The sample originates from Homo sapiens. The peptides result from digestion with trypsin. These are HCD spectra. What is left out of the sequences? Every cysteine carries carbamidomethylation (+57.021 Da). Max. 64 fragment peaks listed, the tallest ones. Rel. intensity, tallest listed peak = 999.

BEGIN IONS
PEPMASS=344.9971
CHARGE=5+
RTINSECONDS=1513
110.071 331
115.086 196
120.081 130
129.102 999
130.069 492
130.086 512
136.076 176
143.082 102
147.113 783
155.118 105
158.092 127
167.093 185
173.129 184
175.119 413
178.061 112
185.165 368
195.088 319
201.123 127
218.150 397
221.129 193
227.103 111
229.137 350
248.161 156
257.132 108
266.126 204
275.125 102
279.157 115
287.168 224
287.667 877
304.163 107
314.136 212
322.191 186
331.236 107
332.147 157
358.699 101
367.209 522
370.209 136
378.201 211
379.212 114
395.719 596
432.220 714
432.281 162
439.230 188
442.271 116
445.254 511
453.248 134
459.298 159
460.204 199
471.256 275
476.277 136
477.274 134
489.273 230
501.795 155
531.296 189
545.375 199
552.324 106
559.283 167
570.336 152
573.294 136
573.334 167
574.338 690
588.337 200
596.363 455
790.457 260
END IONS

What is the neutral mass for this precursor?
Taking the proton mass 1.00728 off the m/z and then multiplying by 5 gives 1719.949 Da.

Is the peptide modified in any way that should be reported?
No reportable modification.

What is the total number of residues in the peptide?
The peptide is 16 residues long.

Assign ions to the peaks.
147.11 [y_1+], 218.15 [y_2+], 331.24 [y_3+], 459.30 [y_4+], 367.21 [y_6++], 395.72 [y_7++], 445.25 [y_8++], 501.80 [y_9++], 129.10 [y_1-H2O+], 130.09 [y_1-NH3+], 201.12 [y_2-NH3+], 442.27 [y_4-NH3+], 358.70 [y_6-NH3++], 332.15 [internal-GHH], 379.21 [internal-HQL], 460.20 [internal-GHHQ], 110.07 [imm. H]

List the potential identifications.
MGTKTTVIVGHHQLAK [high]

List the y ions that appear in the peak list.
y1, y2, y3, y4, y6, y7, y8 and y9.

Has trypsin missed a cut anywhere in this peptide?
n = 1; after K4.

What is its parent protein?
Steroid 17-alpha-hydroxylase/17,20 lyase (CYP17A1, P05093), residues 68 to 83.